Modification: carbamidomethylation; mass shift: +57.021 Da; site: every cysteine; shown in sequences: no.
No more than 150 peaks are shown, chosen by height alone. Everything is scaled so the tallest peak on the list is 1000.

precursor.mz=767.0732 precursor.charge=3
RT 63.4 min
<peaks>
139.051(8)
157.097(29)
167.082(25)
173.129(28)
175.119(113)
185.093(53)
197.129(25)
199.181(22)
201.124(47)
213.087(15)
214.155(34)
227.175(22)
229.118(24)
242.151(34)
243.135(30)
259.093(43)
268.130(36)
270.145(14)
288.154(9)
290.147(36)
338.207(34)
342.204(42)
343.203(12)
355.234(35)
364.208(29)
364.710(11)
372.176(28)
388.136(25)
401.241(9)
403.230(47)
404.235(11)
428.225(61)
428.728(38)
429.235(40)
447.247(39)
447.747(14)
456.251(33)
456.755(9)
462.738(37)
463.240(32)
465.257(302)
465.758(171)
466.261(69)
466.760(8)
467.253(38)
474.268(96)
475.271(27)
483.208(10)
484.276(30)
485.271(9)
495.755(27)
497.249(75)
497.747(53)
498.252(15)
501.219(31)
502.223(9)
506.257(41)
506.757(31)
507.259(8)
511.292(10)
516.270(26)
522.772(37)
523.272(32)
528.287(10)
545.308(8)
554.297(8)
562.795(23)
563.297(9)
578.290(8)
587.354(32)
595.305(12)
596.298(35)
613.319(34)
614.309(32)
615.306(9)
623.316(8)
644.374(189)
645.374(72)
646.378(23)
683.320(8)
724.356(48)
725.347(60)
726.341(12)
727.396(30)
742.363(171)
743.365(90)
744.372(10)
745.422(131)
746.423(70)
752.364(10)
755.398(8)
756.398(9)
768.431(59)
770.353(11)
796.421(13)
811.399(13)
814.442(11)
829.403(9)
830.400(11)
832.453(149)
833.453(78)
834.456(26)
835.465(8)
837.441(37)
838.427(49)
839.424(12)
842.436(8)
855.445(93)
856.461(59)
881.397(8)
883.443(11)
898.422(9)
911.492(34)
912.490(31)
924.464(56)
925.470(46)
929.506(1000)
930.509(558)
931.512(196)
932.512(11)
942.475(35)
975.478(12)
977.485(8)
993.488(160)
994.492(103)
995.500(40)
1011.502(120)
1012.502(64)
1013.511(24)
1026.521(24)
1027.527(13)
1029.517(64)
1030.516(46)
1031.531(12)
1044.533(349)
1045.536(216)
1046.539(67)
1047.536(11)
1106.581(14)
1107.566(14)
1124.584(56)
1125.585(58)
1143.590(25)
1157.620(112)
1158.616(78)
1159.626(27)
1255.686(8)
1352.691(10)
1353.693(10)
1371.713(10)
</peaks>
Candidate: QLLEEELSSLLDPSTGLALDR (prob. 99%)
PTMs: none
Formula: C99H167N25O37
Calculated monoisotopic mass: 2298.1955 Da
Explained intensity: 81%
Bonds covered: 19 of 20
From protein: Protocadherin-12 (PCDH12, Q9NPG4)
Residues: 1029-1049
Organism: Homo sapiens
Order taken from the database: Q1-L2
Explained peaks:
ion	m/z
y1	175.119
y2	290.147
y3	403.230
y4	474.268
y5	587.354
y6	644.374
y7	745.422
y8	832.453
y9	929.506
y9++	465.257
y10	1044.533
y10++	522.772
y11	1157.620
b2	242.151
b3	355.234
b4	484.276
b5	613.319
b6	742.363
b7	855.445
b8	942.475
b9	1029.517
b11	1255.686
y7-H2O++	364.208
y8-H2O	814.442
y9-H2O	911.492
y10-H2O	1026.521
b3-NH3	338.207
b4-NH3	467.253
b5-H2O	595.305
b5-NH3	596.298
b6-H2O	724.356
b7-H2O	837.441
b7-NH3	838.427
b8-H2O	924.464
b9-H2O	1011.502
b10-H2O	1124.584
b12-H2O	1352.691
a2	214.155
internal PS-CO	157.097
internal PS-H2O	167.082
internal LS-CO	173.129
internal PS	185.093
internal LL-CO	199.181
internal LS	201.124
internal DP	213.087
internal LL	227.175
internal LD	229.118
internal LE	243.135
internal EE	259.093
internal LSS-H2O	270.145
internal LSS	288.154
internal LLD	342.204
internal LEE	372.176
internal EEE	388.136
internal LSSL	401.241
internal SLLD	429.235
internal LEEE	501.219
y7-H2O++ isotope	364.710
y3 isotope	404.235
y9++ isotope	465.758
y9++ 2nd isotope	466.261
y9++ 3rd isotope	466.760
y4 isotope	475.271
internal LEEE isotope	502.223
y10++ isotope	523.272
y6 isotope	645.374
y6 2nd isotope	646.378
b6 isotope	743.365
b6 2nd isotope	744.372
y7 isotope	746.423
y8 isotope	833.453
y8 2nd isotope	834.456
y8 3rd isotope	835.465
b7-NH3 isotope	839.424
y9-H2O isotope	912.490
b8-H2O isotope	925.470
y9 isotope	930.509
y9 2nd isotope	931.512
y9 3rd isotope	932.512
b9-H2O isotope	1012.502
b9-H2O 2nd isotope	1013.511
y10-H2O isotope	1027.527
b9 isotope	1030.516
y10 isotope	1045.536
y10 2nd isotope	1046.539
y10 3rd isotope	1047.536
b10-H2O isotope	1125.585
y11 isotope	1158.616
y11 2nd isotope	1159.626
b12-H2O isotope	1353.693

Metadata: In terms of species, the sample is from Homo sapiens. Protein cleavage by trypsin. Fragmentation type: HCD.